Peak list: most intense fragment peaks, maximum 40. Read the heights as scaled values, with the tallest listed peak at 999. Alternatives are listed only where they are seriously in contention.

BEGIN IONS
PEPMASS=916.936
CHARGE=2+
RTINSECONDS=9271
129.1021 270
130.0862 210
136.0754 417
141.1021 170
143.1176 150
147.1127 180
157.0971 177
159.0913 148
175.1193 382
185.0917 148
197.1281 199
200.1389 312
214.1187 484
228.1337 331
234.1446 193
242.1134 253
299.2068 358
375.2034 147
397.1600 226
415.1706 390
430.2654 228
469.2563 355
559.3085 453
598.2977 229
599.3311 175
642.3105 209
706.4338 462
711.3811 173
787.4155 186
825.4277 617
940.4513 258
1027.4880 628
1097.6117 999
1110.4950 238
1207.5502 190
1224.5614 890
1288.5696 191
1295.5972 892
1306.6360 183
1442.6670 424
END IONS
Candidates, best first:
  VGGLFANM[Oxidation]SDNLEFFR, 0.99
Modified residues: oxidation on M8; Chemical formula: C82H121N21O25S; Calculated mass: 1831.8563 Da; Bond coverage: 10 of 15; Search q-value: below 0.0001; Order not shown by the fragments: V1-G2, L4-A6, N7-M8
Assignments:
1295.60 → y11-CH4SO
1224.56 → y10-CH4SO
1027.49 → y8
825.43 → y6
214.12 → b3
1442.67 → y12-CH4SO
175.12 → y1
469.26 → y3
228.13 → internal GGL
129.10 → a2
940.45 → y7
598.30 → y4
1288.57 → y10
157.10 → b2
711.38 → y5
375.20 → internal GGLF

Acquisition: Derived from Schistosoma mansoni. Sample details: material: male head; time: adult, 45 days after mouse infection; sex: male. Digestion: trypsin.